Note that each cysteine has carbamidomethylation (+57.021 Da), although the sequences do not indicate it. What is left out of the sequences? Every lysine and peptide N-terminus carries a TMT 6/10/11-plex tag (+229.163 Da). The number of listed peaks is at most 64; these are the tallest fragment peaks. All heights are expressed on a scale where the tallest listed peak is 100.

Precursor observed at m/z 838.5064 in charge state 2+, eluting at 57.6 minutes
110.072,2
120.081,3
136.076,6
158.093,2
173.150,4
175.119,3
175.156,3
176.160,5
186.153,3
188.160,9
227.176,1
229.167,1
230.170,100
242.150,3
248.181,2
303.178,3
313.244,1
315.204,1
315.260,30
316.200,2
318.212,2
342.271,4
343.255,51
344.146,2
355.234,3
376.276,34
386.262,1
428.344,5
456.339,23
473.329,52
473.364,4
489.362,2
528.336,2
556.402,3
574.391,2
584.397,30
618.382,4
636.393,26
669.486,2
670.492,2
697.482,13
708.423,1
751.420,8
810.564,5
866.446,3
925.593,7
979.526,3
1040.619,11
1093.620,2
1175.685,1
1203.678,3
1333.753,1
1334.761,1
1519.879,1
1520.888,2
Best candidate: IIQLLDDYPK
Estimated confidence: almost certain
Chemical formula: C73[13C]8H132N14[15N]2O21
Error: +1.2 ppm
Intensity explained: 86%
Observed mass: 1674.998 Da
Order not shown by the fragments: none
Ions assigned: [(136.08, "imm. Y"), (227.18, "int. LL"), (230.17, "whole tag"), (242.15, "int. IQ"), (315.26, "a1"), (343.26, "b1"), (344.15, "int. LDD"), (355.23, "int. IQL"), (376.28, "y1"), (428.34, "a2"), (456.34, "b2"), (473.33, "y2"), (556.40, "a3"), (584.40, "b3"), (618.38, "y3-H2O"), (636.39, "y3"), (669.49, "a4"), (697.48, "b4"), (751.42, "y4"), (810.56, "b5"), (866.45, "y5"), (925.59, "b6"), (979.53, "y6"), (1040.62, "b7"), (1175.69, "a8"), (1203.68, "b8"), (1333.75, "y9"), (1334.76, "y9+i")]

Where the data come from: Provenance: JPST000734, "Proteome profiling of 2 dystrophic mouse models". Biological source: Mus musculus. The sample: strain: C57BL/6 background; material: tibialis anterior muscle; health: mixed: healthy and Duchenne muscular dystrophy models; time: 16 weeks of age; multiplexed genotypes: wild type, mdx, mdx52 (3 mice each); fraction: IEF fraction 38. Digested with trypsin. Spectra from Q Exactive, fragmentation method HCD.